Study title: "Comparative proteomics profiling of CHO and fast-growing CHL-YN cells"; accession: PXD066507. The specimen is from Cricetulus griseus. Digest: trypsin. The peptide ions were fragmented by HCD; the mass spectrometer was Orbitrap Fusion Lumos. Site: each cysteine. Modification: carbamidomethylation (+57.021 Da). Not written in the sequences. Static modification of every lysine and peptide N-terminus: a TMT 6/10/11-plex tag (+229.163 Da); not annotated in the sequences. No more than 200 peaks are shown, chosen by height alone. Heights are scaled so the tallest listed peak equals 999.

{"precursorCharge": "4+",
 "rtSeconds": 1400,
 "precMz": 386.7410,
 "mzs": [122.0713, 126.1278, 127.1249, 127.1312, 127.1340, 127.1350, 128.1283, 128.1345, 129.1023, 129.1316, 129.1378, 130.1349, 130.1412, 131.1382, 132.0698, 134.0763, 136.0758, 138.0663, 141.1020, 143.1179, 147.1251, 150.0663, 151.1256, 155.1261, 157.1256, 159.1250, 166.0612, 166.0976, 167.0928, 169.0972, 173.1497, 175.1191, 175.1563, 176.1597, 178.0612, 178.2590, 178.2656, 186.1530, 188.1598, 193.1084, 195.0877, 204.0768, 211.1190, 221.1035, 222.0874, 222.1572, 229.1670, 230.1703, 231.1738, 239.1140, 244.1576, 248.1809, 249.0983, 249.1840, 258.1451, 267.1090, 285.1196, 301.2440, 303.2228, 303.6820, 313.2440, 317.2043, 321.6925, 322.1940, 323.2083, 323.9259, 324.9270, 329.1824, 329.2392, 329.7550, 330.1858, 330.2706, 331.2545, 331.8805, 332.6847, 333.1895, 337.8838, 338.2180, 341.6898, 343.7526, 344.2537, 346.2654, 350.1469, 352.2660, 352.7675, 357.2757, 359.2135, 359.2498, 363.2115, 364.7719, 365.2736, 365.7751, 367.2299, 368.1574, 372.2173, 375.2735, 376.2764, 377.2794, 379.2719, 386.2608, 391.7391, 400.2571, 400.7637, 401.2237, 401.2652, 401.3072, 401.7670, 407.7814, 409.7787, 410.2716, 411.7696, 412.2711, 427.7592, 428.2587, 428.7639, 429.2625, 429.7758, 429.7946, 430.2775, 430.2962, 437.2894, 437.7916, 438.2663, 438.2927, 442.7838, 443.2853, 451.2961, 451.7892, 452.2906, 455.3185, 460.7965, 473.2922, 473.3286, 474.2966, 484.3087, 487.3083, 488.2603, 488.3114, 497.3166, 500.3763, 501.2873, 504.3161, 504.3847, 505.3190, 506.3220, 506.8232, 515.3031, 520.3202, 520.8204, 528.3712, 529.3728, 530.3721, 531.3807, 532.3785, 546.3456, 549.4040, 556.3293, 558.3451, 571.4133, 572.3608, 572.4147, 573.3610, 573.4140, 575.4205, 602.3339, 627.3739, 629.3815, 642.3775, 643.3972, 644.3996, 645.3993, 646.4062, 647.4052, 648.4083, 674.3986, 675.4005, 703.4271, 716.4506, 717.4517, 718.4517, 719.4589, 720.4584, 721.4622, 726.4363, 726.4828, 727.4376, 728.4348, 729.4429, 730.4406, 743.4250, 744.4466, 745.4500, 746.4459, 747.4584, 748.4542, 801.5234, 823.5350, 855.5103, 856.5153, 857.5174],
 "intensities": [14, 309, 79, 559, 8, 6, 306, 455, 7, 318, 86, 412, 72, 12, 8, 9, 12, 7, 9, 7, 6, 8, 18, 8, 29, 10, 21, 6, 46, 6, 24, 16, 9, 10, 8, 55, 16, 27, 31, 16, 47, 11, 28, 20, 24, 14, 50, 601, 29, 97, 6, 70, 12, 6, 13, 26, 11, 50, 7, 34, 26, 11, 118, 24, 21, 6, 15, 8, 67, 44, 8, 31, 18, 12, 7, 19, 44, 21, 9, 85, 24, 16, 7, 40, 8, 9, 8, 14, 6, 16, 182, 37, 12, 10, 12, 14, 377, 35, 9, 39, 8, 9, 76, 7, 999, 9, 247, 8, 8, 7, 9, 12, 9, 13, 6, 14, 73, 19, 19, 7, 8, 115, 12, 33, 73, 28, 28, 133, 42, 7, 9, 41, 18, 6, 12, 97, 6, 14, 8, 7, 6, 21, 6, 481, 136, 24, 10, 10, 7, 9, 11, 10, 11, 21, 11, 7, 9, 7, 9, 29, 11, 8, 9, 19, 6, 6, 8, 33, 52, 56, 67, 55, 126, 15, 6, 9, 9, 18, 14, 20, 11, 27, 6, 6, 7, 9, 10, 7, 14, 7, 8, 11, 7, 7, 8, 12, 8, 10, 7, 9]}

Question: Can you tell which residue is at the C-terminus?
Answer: Lysine, written K.

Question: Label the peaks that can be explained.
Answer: 376.2764: y(1) +K, 505.3190: y(2) +E, 642.3775: y(3) +H, 321.6925: y(3) 2+, 743.4250: y(4) +T, 372.2173: y(4) 2+, 329.2392: b(1) +V, 343.7526: b(2) 2+ +K, 801.5234: b(3) +D, 401.2652: b(3) 2+, 451.7892: b(4) 2+ +T, 520.3202: b(5) 2+ +H, 359.2498: y(1)-NH3, 487.3083: y(2)-H2O, 244.1576: y(2)-H2O 2+, 363.2115: y(4)-H2O 2+, 442.7838: b(4)-H2O 2+, 301.2440: a(1), 211.1190: internal-TH-CO, 221.1035: internal-TH-H2O, 239.1140: internal-TH, 249.0983: internal-HE-H2O, 267.1090: internal-HE, 350.1469: internal-THE-H2O, 368.1574: internal-THE, 473.2922: internal-KD, 230.1703: whole tag, 126.1278: reporter, 127.1249: reporter, 127.1312: reporter, 127.1340: reporter, 127.1350: reporter, 128.1283: reporter, 128.1345: reporter, 129.1316: reporter, 129.1378: reporter, 130.1349: reporter, 130.1412: reporter, 131.1382: reporter, 231.1738: whole tag isotope, 322.1940: y(3) 2+ isotope, 344.2537: b(2) 2+ isotope, 377.2794: y(1) isotope, 401.7670: b(3) 2+ isotope, 443.2853: b(4)-H2O 2+ isotope, 452.2906: b(4) 2+ isotope, 474.2966: internal-KD isotope, 488.3114: y(2)-H2O isotope, 506.3220: y(2) isotope, 520.8204: b(5) 2+ isotope

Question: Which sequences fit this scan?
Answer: VKDTHEK - 0.99

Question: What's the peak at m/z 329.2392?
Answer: Ion: b(1). m/z: 329.2392. Corresponds to the first residue (V), charge 1+.